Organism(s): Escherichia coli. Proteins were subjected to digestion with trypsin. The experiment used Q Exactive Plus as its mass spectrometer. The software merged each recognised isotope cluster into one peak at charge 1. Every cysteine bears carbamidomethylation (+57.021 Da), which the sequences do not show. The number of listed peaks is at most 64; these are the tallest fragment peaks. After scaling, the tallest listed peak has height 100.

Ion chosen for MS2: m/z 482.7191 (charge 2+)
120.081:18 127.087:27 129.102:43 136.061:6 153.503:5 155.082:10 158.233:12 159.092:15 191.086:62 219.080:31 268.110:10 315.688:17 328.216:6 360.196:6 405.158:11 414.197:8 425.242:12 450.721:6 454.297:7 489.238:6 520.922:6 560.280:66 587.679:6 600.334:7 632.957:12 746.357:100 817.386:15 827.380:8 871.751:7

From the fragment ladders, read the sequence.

Taking the precursor at m/z 482.7191 with its charge of 2+, we get a neutral mass of 963.424 Da.

y series from the C-terminal end, starting value H2O + H+ (19.018):
y ion 360.196: +341.178 = a gap of unknown composition
y ion 489.238: +129.042 = E
y ion 560.280: +71.042 = A
y ion 746.357: +186.077 = W
y ion 817.386: +71.029 = A
Delta mass, final y ion to intact peptide (MH+): 147.04 = M(+15.99)

b ladder (N-terminus first), start = proton (1.007):
b2 219.080: +218.073 = a gap consistent with A + M(+15.99), or M + S
b3 405.158: +186.078 = W

The steps fix M(ox)AWAE{341.178}, where a mass stands for residues that they leave open.

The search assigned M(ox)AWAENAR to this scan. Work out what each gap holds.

341.178 Da is NAR, whose residues add up to 341.181.
The peptide's calculated mass is 963.423 Da.

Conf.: very high, 99%
Annotated peaks:
- 155.082: b(2)-CH4SO
- 159.092: Imm-W
- 191.086: a(2)
- 219.080: b(2)
- 360.196: y(3)
- 405.158: b(3)
- 450.721: precursor-CH4SO++
- 489.238: y(4)
- 560.280: y(5)
- 746.357: y(6)
- 817.386: y(7)